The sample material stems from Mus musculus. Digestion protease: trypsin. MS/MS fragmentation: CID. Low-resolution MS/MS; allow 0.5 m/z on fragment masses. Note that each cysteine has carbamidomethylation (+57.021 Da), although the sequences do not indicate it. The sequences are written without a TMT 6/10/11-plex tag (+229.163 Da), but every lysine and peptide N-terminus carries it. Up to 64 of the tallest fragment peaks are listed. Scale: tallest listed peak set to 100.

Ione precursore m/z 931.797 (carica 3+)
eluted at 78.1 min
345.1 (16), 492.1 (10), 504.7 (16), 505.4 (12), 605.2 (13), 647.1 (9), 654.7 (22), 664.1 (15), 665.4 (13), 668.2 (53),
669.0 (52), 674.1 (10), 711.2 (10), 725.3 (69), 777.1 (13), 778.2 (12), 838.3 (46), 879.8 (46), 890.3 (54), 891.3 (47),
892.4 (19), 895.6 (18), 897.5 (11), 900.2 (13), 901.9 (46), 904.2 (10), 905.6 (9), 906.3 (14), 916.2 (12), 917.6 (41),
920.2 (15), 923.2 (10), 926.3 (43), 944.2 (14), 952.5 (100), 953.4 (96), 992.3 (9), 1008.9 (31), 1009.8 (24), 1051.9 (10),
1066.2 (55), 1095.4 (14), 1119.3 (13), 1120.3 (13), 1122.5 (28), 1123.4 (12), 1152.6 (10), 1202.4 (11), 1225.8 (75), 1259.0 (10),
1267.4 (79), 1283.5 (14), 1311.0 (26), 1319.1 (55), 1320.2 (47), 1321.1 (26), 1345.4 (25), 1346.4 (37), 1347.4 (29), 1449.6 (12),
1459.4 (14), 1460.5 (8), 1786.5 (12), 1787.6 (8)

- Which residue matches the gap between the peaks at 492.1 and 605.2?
  Gap: 113.1 | Match: leucine or isoleucine (L/I) | Residue mass: 113.1

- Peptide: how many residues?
  21 residues in total.

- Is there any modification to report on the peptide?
  No reportable modification.

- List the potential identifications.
  DFLSCRPTEIPENDILLCESR (confidence 99%)

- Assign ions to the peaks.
  345.1 (b1), 492.1 (b2), 504.7 (b6²⁺), 605.2 (b3), 647.1 (y5-NH3), 664.1 (y5), 668.2 (b9²⁺), 674.1 (b4-H2O), 725.3 (b10²⁺), 777.1 (y6), 838.3 (b12²⁺), 890.3 (y7), 952.5 (b14²⁺), 1008.9 (b15²⁺), 1051.9 (y17²⁺), 1095.4 (y18²⁺), 1119.3 (y9), 1122.5 (b17²⁺), 1202.4 (b18²⁺), 1345.4 (y11)

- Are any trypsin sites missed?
  No.

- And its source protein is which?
  Protein polybromo-1 (Pbrm1, Q8BSQ9), residues 1240 to 1260.